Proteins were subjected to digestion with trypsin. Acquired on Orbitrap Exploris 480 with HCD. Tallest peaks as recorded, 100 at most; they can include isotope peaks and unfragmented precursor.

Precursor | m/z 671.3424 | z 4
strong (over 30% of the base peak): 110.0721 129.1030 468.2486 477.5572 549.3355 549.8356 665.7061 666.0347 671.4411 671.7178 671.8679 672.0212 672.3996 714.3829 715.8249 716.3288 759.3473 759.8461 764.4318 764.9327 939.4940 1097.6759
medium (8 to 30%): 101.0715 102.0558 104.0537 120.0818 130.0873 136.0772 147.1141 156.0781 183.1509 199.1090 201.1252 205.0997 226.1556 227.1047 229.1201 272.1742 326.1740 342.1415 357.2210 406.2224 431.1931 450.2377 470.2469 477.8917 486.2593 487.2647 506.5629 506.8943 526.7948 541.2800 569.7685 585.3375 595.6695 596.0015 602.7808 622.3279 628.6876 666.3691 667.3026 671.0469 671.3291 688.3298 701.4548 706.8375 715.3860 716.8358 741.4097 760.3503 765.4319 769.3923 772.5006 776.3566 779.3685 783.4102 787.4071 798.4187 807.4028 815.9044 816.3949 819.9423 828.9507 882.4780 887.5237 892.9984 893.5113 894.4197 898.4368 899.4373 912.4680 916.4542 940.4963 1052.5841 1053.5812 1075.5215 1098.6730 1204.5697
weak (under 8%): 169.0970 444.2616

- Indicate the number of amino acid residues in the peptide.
  Peptide length = 24 residues.

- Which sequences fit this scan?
  VRLTDEPAGLLSPEEYEELAKADH
Confidence: very high
Also possible: nothing close

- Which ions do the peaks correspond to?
  156.08 → y1
342.14 → y3
541.28 → y5
783.41 → y7
1075.52 → y9
1204.57 → y10
602.78 → y10^2+
667.30 → y11^2+
715.82 → y12^2+
477.56 → y12^3+
759.35 → y13^2+
506.56 → y13^3+
815.90 → y14^2+
585.34 → b5
714.38 → b6
406.22 → b7^2+
882.48 → b8
939.49 → b9
470.25 → b9^2+
1052.58 → b10
526.79 → b10^2+
227.10 → y4-NH3^2+
706.84 → y12-H2O^2+
120.08 → b2-NH3^2+
102.06 → imm(E)
110.07 → imm(H)
136.08 → imm(Y)
477.89 → y12^3+ isotope
506.89 → y13^3+ isotope
715.39 → b6 isotope
716.33 → y12^2+ isotope
716.84 → y12^2+ 2nd isotope
759.85 → y13^2+ isotope
760.35 → y13^2+ 2nd isotope
940.50 → b9 isotope
1053.58 → b10 isotope